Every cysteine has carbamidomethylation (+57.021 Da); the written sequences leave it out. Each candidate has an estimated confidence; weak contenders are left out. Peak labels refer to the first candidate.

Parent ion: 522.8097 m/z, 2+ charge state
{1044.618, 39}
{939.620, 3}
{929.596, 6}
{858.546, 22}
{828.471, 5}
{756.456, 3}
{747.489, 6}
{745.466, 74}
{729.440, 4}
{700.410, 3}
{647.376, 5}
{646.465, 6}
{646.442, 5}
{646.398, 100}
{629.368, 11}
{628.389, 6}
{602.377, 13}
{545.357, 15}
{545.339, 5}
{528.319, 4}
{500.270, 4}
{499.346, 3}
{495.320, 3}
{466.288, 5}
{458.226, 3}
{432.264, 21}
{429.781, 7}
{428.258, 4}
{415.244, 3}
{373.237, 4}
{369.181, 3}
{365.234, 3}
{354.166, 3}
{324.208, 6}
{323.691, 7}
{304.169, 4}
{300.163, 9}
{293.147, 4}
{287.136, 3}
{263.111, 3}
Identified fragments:
- 304.169: y2 +ER
- 432.264: y3 +K
- 545.339: y4 +L
- 646.398: y5 +T
- 745.466: y6 +V
- 373.237: y6^2
- 858.546: y7 +I
- 429.781: y7^2
- 929.596: y8 +A
- 300.163: b3 +DAI
- 500.270: b5 +VT
- 287.136: y2-17
- 528.319: y4-17
- 628.389: y5-18
- 629.368: y5-17
- 1044.618: parent
Sequences that fit:
1. DAIVTLKER: confident
Modifications: none
Elemental formula: C45H81N13O15
Calculated monoisotopic mass: 1043.5975 Da
Precursor error: +7.0 ppm
Matched intensity: 73%
Cleavages seen: 7 of 8
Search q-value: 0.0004

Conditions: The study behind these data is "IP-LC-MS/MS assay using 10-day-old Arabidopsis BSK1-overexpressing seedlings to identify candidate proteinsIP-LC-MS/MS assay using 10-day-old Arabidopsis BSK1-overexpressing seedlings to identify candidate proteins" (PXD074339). organism=Arabidopsis thaliana. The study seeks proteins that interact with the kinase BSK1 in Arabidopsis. Recorded for this sample: material: seedlings; time: 10 days; extract: anti-GFP immunoprecipitation. The enzyme used for digestion was trypsin. MS2 spectra: CID, acquired on timsTOF Pro.